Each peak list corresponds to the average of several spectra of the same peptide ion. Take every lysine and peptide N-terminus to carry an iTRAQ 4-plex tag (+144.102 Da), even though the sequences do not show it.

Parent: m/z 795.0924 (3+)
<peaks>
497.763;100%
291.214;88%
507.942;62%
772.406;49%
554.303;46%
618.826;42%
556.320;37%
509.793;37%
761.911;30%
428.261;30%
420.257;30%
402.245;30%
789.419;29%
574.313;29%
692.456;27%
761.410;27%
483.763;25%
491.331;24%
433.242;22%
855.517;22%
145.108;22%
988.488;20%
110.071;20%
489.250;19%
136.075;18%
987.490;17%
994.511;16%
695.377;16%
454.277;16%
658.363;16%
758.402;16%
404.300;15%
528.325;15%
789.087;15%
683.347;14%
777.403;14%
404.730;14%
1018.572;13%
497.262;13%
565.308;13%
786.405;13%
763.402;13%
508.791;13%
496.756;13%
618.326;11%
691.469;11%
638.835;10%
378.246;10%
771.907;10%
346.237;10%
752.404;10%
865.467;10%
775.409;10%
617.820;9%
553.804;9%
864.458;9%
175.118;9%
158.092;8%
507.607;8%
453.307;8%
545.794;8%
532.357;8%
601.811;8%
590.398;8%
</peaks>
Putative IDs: {"KYNNGELEEYYKEK": "near certain, 99%"}
Elemental formula: C97[13C]12H167N23[15N]4O32 | Matched intensity: 53% | Order not fixed by the main ion series: K1-N4
Interpreted peaks: {"b(6)++": 497.763, "y(1)+": 291.214, "b(7)++": 554.303, "b(8)++": 618.826, "y(5)++": 509.793, "y(4)++": 428.261, "y(2)+": 420.257, "y(2)-H2O+": 402.245, "precursor-NH3+++": 789.419, "y(6)++": 574.313, "y(3)+": 692.456, "b(5)++": 433.242, "y(4)+": 855.517, "cleaved tag": 145.108, "b(6)-NH3++": 489.250, "imm. Y": 136.075, "b(6)+": 994.511, "y(8)++": 695.377, "precursor-H2O+++": 789.087, "b(9)++": 683.347, "b(4)++": 404.730, "y(5)+": 1018.572, "y(6)-H2O++": 565.308, "y(7)++": 638.835, "b(5)+": 865.467, "b(7)-NH3++": 545.794}

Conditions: organism=Plasmodium falciparum. Acquired with HCD fragmentation.